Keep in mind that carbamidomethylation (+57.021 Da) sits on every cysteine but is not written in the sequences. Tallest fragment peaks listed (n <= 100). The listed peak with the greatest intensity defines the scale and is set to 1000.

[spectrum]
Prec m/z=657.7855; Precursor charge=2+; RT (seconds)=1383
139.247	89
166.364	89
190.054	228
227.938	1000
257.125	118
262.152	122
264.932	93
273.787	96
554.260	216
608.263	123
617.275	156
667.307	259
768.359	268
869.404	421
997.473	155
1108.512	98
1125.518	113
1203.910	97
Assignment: (ac)-M(ox)QQTTFEESR
Reliability: 99%
Monoisotopic mass: 1313.5558 Da
Intensity explained: 47%
Cleavages seen: 5 of 9
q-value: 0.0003
Precursor neutral mass: 1313.556 Da
Peaks accounted for: y2 at 262.152 | y5 at 667.307 | y6 at 768.359 | y7 at 869.404 | y9 at 1125.518 | b1 at 190.054 | y9-H2O^2+ at 554.260 | internal-QQ at 257.125

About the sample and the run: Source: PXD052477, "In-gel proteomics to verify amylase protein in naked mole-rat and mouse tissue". The study covers Mus musculus and Heterocephalus glaber. Sample details: extract: in-gel tryptic digest. Peptides were produced with trypsin as the protease. Measured on Orbitrap Exploris 480 (HCD).